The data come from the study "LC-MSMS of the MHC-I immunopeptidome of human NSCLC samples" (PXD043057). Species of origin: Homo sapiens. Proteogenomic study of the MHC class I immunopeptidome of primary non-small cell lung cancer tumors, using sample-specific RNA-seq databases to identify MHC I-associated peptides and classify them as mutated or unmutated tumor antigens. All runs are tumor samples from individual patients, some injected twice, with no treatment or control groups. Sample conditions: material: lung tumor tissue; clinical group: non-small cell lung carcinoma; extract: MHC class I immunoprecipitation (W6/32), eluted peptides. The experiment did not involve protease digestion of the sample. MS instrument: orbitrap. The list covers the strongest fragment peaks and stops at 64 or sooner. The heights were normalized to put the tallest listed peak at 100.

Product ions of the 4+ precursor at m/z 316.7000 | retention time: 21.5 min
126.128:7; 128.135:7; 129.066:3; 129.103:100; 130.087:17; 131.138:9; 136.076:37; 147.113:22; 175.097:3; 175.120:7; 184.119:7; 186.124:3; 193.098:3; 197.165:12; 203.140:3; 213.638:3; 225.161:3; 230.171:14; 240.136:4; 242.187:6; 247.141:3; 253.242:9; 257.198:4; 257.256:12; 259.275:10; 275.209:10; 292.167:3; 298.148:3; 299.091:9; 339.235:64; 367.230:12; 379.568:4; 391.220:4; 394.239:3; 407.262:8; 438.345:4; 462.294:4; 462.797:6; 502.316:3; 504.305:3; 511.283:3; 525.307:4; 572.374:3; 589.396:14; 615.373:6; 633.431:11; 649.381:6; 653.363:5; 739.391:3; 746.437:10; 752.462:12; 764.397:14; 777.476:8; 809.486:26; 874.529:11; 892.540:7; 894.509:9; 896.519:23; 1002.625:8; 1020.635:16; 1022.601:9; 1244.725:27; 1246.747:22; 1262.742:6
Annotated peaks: 129.103 [y1-H2O+]; 136.076 [imm. Y]; 809.486 [b7-NH3+]; 147.113 [y1+]; 130.087 [y1-NH3+]; 764.397 [y6-NH3+]; 275.209 [y2+]; 894.509 [y7+]; 1022.601 [y8+]; 242.187 [b2+]; 653.363 [y5+]; 525.307 [y4+]; 257.198 [y2-H2O+]; 391.220 [y6++]; 225.161 [b2-NH3+]
Peptide: KLKIQQSYKK
P(correct): 99%
Runners-up: none
Monoisotopic mass: 1262.7711 Da; Mass error: -0.1 ppm; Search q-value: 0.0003; Source protein: Thyroid transcription factor 1-associated protein 26 (CCDC59, Q9P031); Protein's organism: Homo sapiens; Measured neutral mass: 1262.771 Da